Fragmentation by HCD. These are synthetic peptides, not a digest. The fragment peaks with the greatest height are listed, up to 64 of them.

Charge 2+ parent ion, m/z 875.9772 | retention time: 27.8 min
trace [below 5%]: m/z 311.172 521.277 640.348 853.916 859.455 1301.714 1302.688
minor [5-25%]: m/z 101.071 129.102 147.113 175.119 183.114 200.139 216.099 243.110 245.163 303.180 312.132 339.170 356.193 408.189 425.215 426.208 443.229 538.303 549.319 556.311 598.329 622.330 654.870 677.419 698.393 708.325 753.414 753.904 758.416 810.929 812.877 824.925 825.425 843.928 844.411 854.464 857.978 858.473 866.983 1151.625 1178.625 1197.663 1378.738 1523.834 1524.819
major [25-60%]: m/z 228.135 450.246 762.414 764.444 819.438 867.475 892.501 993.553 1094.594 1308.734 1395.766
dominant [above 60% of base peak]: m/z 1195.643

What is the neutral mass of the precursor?
1749.940 Da, i.e. (m/z − 1.00728) × 2.

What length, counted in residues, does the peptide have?
15 residues.

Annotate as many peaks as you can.
175.119  y1
303.180  y2
450.246  y3
549.319  y4
677.419  y5
764.444  y6
892.501  y7
993.553  y8
1094.594  y9
1195.643  y10
598.329  y10^2+
1308.734  y11
654.870  y11^2+
1395.766  y12
698.393  y12^2+
1523.834  y13
762.414  y13^2+
819.438  y14^2+
228.135  b2
356.193  b3
443.229  b4
556.311  b5
758.416  b7
859.455  b8
1301.714  b12
1178.625  y10-NH3
1378.738  y12-NH3
753.414  y13-H2O^2+
753.904  y13-NH3^2+
810.929  y14-NH3^2+
339.170  b3-NH3
425.215  b4-H2O
538.303  b5-H2O
200.139  a2
866.983  prec-H2O^2+
867.475  prec-NH3^2+
216.099  int QS
243.110  int NQ
101.071  imm. Q

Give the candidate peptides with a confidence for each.
LNQSLTTTQSKVFQR
Confidence: near certain, 99%

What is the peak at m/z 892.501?
m/z: 892.501 | Ion: y7 | Description: the last 7 residues (QSKVFQR), charge 1+

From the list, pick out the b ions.
b2, b3, b4, b5, b7, b8 and b12.

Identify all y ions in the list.
y1, y2, y3, y4, y5, y6, y7, y8, y9, y10, y11, y12, y13 and y14.